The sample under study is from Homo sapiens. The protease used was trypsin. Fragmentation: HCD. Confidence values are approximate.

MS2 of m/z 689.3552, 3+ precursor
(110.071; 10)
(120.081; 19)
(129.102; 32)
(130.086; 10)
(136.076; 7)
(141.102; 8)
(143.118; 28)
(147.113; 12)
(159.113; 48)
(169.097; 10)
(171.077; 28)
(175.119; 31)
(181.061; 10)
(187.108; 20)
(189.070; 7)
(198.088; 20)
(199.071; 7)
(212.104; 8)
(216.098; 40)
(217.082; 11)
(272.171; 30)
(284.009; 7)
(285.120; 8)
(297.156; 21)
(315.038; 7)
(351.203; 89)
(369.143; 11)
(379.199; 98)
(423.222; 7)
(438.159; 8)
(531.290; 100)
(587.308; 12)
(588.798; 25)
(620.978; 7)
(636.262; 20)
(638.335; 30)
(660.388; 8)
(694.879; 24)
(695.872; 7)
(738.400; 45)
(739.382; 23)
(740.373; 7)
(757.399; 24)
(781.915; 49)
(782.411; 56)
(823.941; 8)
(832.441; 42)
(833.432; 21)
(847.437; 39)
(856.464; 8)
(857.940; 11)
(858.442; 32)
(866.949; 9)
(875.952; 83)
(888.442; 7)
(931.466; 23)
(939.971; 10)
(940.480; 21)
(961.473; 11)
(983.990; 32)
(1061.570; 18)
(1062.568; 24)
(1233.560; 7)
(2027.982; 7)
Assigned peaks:
* 175.12 = y1
* 272.17 = y2
* 1061.57 = y10
* 531.29 = y10++
* 588.80 = y11++
* 638.34 = y12++
* 694.88 = y13++
* 738.40 = y14++
* 781.92 = y15++
* 832.44 = y16++
* 875.95 = y17++
* 939.97 = y18++
* 187.11 = b2
* 757.40 = y7-NH3
* 379.20 = y7-NH3++
* 856.46 = y8-NH3
* 866.95 = y17-H2O++
* 931.47 = y18-NH3++
* 169.10 = b2-H2O
* 297.16 = b3-H2O
* 888.44 = b18-H2O++
* 159.11 = a2
* 198.09 = int(SQ-H2O)
* 199.07 = int(DT-H2O)
* 216.10 = int(SQ)
* 217.08 = int(DT)
* 782.41 = y15++ iso1
* 940.48 = y18++ iso1
* 1062.57 = y10 iso1
Best candidate: VSQSTSSLVDTSVSATSRPR with an M+1 precursor, probability 90%
Formula: C83H145N27O34
Explained intensity: 62%
Bonds covered: 11 of 19
Measured neutral mass: 2065.044 Da (M+1 peak)